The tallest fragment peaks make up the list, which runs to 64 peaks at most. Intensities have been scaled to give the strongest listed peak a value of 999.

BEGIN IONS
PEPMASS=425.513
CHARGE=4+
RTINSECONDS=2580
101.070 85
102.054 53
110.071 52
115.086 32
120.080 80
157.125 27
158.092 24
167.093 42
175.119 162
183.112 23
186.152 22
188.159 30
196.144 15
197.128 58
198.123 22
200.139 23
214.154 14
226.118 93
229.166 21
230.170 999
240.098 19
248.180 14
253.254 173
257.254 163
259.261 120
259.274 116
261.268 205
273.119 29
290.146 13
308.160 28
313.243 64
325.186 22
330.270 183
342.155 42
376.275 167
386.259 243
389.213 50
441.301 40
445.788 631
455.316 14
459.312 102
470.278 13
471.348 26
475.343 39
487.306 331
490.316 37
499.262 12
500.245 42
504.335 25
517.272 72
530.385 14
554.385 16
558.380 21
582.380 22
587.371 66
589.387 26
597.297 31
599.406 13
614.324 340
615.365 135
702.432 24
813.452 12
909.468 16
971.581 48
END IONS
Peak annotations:
ion	m/z
y1	175.119
y2	290.146
y3	389.213
y4	517.272
y5	614.324
y6	971.581
b2	487.306
b3	615.365
y1-NH3	158.092
y2-NH3	273.119
y4-H2O	499.262
y4-NH3	500.245
y5-NH3	597.297
b2-NH3	470.278
a1	330.270
a2	459.312
a3	587.371
int PQV	325.186
int QIK[TMT6plex]	599.406
imm(Q)	101.070
imm(E)	102.054
whole tag	230.170
Candidates, best first:
1) K[TMT6plex]EQIK[TMT6plex]PQVDR	toss-up
2) [TMT6plex]-KEQIK[TMT6plex]PQVDR	long shot
Same sequence; the site is what is uncertain.
Protein match: Adenosylhomocysteinase (MGAL_10B091492, A0A8B6DSL8) | Protein positions: 319-328 | Precursor neutral mass: 1698.023 Da

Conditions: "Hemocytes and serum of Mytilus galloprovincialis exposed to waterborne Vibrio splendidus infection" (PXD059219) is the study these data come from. Species: Mytilus galloprovincialis. Hemolymph pools centrifuged into hemocytes and serum; urea/thiourea/CHAPS lysis, acetone precipitation, TCEP/IAA, trypsin digestion; TMT-10plex labelling (5 control, 5 infected), high-pH reversed-phase fractionation into 8 fractions; nanoLC-MS/MS on LTQ-Orbitrap Elite. The sample: run type: fraction series; material: hemocytes; tmt mix: 5 control and 5 Vibrio splendidus infected pools; fraction: high pH fraction 4. Enzymatic digestion was performed using trypsin. The experiment used LTQ Orbitrap Elite as its mass spectrometer.